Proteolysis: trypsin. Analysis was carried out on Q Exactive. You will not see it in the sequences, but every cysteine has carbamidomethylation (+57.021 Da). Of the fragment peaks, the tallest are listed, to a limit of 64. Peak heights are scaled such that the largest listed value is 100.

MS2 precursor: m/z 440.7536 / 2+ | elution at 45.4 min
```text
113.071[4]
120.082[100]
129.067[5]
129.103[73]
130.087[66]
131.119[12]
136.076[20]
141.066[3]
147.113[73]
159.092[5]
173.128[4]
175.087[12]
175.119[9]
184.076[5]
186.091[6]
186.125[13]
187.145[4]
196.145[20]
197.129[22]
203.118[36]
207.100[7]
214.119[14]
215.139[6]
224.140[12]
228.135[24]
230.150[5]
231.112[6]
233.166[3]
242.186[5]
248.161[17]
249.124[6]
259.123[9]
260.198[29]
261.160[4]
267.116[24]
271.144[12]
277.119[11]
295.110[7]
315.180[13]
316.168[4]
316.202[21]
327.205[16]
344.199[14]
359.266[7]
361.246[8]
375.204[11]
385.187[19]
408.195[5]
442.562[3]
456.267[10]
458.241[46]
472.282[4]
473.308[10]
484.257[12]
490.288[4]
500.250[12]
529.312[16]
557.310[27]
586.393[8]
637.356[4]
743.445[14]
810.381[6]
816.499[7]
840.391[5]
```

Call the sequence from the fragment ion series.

Precursor m/z 440.7536, charge 2+, neutral mass 879.493 Da.

We read the y series from the C-terminus, starting from water plus a proton (19.018):
y1 147.113: +128.095 = K
y2 260.198: +113.085 = L/I
y3 359.266: +99.068 = V
y4 473.308: +114.042 = N
y5 586.393: +113.085 = L/I
Step from the last y ion to MH+: 294.11 = a gap that fits F + M(+15.99), or M + Y (order open)

The b series goes from the N-terminus, and its starting value is a proton (1.007):
b2 295.110: +294.103 = a gap that fits F + M(+15.99), or M + Y (order open)
b3 408.195: +113.085 = L/I

These steps get as far as <gap 294.103>LNVLK, leaving the gaps open. Read L as L or I.

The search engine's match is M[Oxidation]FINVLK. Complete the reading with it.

294.103 = M[Oxidation]F (calculated 294.104)
Whole peptide: calculated 879.489 Da, measured 879.493.

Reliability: 0.99
Matched peaks:
  120.082 imm F
  129.103 y1-H2O
  130.087 y1-NH3
  147.113 y1
  231.112 b2-CH4SO
  242.186 y2-H2O
  260.198 y2
  267.116 a2
  295.110 b2
  327.205 int INV
  344.199 b3-CH4SO
  359.266 y3
  375.204 int FIN
  408.195 b3
  458.241 b4-CH4SO
  473.308 y4
  557.310 b5-CH4SO
  586.393 y5